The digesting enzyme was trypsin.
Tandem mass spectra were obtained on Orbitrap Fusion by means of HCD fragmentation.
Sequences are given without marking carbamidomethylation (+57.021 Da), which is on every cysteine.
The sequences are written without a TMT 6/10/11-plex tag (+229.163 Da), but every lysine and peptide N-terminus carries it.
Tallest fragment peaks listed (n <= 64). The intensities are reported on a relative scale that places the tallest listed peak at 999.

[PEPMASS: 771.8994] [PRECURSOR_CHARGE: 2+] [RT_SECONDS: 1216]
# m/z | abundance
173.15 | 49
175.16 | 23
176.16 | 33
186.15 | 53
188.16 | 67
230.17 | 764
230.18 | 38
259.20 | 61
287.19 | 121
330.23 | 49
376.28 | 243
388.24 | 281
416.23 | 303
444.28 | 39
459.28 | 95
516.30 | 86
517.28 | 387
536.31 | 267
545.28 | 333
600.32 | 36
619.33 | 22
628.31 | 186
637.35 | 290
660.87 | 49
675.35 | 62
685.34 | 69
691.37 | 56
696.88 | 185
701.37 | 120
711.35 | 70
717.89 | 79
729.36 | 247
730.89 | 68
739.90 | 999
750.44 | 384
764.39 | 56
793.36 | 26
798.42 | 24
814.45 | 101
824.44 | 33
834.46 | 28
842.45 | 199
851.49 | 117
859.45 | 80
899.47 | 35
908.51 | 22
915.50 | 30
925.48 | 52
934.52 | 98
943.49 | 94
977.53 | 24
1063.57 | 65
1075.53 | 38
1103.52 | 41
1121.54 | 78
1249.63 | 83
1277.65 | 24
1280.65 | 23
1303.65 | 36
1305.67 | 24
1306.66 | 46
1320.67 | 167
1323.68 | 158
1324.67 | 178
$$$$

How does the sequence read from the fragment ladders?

Charge 2+ and m/z 771.8994 put the neutral mass of the precursor at 1541.784 Da.

The y series goes from the C-terminus, and its starting value is water plus a proton (19.018):
y1 376.28: +357.26 = K(+229.16)
y2 536.31: +160.03 = C(+57.02)
y3 637.35: +101.04 = T
y4 750.44: +113.09 = L/I
y5 851.49: +101.05 = T
Subtracting the last y ion from MH+: 691.30 = unidentified residues

b ladder, starting at 1.007 for a proton, read from the N-terminus:
b1 287.19: +286.18 = G with the terminal +229.16
b2 416.23: +129.04 = E
b3 545.28: +129.05 = E
b5 793.36: +248.08 = perhaps M(+15.99) + T (order unknown)

From b 545.28, y 851.49 and the neutral mass: 147.03 = M(+15.99)

The peptide that matches is GEEM[+15.9949]TLTCK, with a calculated mass of 1541.784 Da. The ladders do not distinguish L from I.

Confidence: confident
Peaks accounted for:
  376.28 y1
  536.31 y2
  637.35 y3
  750.44 y4
  851.49 y5
  287.19 b1
  416.23 b2
  545.28 b3
  793.36 b5
  834.46 y5-NH3
  934.52 y6-CH4SO
  1063.57 y7-CH4SO
  628.31 b4-CH4SO
  729.36 b5-CH4SO
  842.45 b6-CH4SO
  943.49 b7-CH4SO
  1103.52 b8-CH4SO
  259.20 a1
  388.24 a2
  517.28 a3
  739.90 precursor-CH4SO 2+
  230.17 intact tag